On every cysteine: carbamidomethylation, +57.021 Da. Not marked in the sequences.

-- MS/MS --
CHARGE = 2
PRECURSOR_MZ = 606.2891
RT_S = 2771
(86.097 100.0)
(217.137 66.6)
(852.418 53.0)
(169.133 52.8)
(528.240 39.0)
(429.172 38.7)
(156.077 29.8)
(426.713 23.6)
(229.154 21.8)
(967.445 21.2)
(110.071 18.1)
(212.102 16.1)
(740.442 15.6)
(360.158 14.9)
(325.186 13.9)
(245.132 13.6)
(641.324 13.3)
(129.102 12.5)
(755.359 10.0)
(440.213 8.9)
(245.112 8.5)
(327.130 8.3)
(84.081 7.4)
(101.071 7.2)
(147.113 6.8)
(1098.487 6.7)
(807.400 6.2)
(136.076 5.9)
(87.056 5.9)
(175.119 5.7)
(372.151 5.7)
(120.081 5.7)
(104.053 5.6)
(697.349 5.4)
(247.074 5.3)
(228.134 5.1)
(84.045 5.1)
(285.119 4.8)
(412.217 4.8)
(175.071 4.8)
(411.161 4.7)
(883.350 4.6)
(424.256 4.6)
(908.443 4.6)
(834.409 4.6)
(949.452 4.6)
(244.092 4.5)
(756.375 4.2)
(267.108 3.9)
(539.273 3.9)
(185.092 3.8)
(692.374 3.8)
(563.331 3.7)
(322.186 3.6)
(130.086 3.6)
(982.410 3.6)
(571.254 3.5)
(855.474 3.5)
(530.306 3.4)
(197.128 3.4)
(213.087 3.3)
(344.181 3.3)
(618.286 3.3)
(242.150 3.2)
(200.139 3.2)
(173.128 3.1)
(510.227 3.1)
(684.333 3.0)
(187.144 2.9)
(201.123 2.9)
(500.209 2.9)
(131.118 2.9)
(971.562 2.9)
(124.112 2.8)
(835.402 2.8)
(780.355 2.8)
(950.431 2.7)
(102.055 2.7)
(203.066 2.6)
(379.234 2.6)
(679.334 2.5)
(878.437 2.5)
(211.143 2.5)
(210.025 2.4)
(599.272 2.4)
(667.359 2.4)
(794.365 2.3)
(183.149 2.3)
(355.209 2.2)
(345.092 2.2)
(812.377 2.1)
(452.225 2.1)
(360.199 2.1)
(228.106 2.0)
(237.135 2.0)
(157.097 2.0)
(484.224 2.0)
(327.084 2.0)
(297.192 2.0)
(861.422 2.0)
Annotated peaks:
imm. L/I 86.097
a2 217.137
y8 852.418
y5 528.240
y4 429.172
y1 156.077
y8^2 426.713
y9 967.445
imm. H 110.071
internal PN 212.102
b3 360.158
internal PNI 325.186
b2 245.132
y6 641.324
internal VG-CO 129.102
y7 755.359
internal DPNI 440.213
internal DPN 327.130
y10 1098.487
imm. N 87.056
y3 372.151
imm. M 104.053
internal MD 247.074
internal NI 228.134
imm. E-H2O 84.045
y2 285.119
y4-H2O 411.161
internal PNIV 424.256
y8-H2O 834.409
y2-H2O 267.108
internal DP-CO 185.092
b5 571.254
internal DP 213.087
internal NI-CO 200.139
y5-H2O 510.227
b6 684.333
imm. E 102.055
internal VG 157.097
y9^2 484.224
Suggested sequence: IMDPNIVGSEH (confident)
Chemical formula: C51H82N14O18S
Calculated mass: 1210.5652 Da
Protein: ATP synthase F(1) complex subunit beta, mitochondrial (ATP5F1B, P06576)
Protein positions: 407-417
Taxon: Homo sapiens
Observed mass: 1210.564 Da

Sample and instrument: Organism: Homo sapiens. Precursors were fragmented using HCD.